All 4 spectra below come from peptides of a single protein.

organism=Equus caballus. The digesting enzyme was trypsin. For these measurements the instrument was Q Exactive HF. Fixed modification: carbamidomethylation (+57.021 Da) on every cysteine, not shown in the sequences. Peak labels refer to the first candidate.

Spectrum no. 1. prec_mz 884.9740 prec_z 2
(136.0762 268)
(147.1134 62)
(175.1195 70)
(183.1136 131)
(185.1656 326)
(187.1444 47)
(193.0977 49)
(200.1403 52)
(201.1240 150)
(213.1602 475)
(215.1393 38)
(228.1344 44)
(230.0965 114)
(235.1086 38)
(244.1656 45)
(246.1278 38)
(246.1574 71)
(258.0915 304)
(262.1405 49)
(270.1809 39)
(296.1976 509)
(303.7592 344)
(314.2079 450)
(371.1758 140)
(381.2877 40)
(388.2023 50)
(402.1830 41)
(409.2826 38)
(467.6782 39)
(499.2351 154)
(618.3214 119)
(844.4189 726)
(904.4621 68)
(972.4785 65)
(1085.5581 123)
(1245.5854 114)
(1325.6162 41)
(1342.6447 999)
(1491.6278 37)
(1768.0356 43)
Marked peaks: y(1) 175.1195, y(2) 246.1574, y(6) 618.3214, y(8) 844.4189, y(9) 972.4785, y(10) 1085.5581, y(11) 1245.5854, y(12) 1342.6447, b(2) 213.1602, b(3) 314.2079, y(12)-17 1325.6162, b(3)-18 296.1976, b(4)-18 409.2826, a(2) 185.1656, int. VT-18 183.1136, int. TL-28 187.1444, int. VT 201.1240, int. TL 215.1393, int. PC-28 230.0965, int. PC 258.0915, int. LPC 371.1758, int. CLQ 402.1830, int. PCLQ 499.2351
Possible identities:
- LVTLPCLQPEVGSEAR [99%]

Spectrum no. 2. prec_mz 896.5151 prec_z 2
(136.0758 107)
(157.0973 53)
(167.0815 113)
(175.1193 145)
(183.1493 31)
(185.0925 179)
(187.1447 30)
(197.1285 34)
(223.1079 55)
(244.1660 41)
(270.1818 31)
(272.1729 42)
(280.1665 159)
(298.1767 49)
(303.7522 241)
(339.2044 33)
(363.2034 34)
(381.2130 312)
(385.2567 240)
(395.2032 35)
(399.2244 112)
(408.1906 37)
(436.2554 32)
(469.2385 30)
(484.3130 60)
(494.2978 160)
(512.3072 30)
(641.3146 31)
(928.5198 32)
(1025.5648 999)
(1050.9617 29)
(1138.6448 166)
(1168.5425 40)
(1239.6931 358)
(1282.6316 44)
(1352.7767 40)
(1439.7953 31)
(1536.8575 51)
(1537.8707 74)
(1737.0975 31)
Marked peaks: y(1) 175.1193, y(2) 272.1729, y(3) 385.2567, y(8) 928.5198, y(9) 1025.5648, y(10) 1138.6448, y(11) 1239.6931, y(12) 1352.7767, y(13) 1439.7953, y(14) 1536.8575, b(2) 157.0973, int. PS-18 167.0815, int. PS 185.0925, int. VP 197.1285, int. PSL-18 280.1665, int. PSL 298.1767, int. PSLT 399.2244, int. PSLTL 512.3072, int. PSVELD 641.3146, y(14) 13C 1537.8707
Possible identities:
- VGVPSLTLPSVELDLPR [99%]

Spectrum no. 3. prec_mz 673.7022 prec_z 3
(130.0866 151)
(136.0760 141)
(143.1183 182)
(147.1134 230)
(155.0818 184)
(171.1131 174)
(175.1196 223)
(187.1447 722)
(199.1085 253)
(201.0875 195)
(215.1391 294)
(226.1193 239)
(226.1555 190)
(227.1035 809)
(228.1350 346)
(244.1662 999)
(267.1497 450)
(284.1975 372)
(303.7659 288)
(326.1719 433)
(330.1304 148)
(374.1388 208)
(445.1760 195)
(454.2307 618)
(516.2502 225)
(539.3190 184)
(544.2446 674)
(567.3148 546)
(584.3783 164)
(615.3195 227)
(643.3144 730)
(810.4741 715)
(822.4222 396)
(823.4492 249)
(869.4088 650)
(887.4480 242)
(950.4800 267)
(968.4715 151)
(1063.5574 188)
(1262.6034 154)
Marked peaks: y(1) 147.1134, y(2) 244.1662, y(5) 584.3783, y(7) 810.4741, b(3) 326.1719, b(5) 544.2446, b(6) 643.3144, b(8) 869.4088, b(9) 968.4715, y(1)-17 130.0866, y(2)-18 226.1555, a(5) 516.2502, a(6) 615.3195, int. PEM[+15.9949] 374.1388, int. PEM[+15.9949]A 445.1760, int. PEVQ 454.2307, int. PEVQL 567.3148
Possible identities:
- VPEM[+15.9949]AVPEVQLPEVQLPK [99%]

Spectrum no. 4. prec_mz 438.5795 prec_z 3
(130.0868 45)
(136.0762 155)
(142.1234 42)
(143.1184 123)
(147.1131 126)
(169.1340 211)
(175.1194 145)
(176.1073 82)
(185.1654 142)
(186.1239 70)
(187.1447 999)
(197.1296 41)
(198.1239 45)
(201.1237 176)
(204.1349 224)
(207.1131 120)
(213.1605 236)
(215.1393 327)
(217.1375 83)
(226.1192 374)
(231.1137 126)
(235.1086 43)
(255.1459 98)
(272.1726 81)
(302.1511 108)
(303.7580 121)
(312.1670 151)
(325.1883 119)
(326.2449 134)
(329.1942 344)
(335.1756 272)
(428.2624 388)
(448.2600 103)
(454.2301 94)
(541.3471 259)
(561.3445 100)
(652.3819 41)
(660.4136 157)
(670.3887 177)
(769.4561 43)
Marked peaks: y(1) 175.1194, y(2) 272.1726, y(3) 329.1942, y(4) 428.2624, y(5) 541.3471, y(6) 670.3887, y(7) 769.4561, y(2)-17 255.1459, y(3)-17 312.1670, y(6)-18 652.3819, b(2)-18 231.1137, b(3)-18 302.1511, int. PQV 325.1883, int. PQVE 454.2301
Possible identities:
- FTAPQVELVGPR [99%]

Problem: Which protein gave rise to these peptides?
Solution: Periaxin (PRX, A0A3Q2I4C1).

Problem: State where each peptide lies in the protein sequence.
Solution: FTAPQVELVGPR (230-241), VPEMAVPEVQLPEVQLPK (604-621), LVTLPCLQPEVGSEAR (791-806), VGVPSLTLPSVELDLPR (807-823).

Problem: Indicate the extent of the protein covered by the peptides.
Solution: 63 of 1417 residues covered (4%).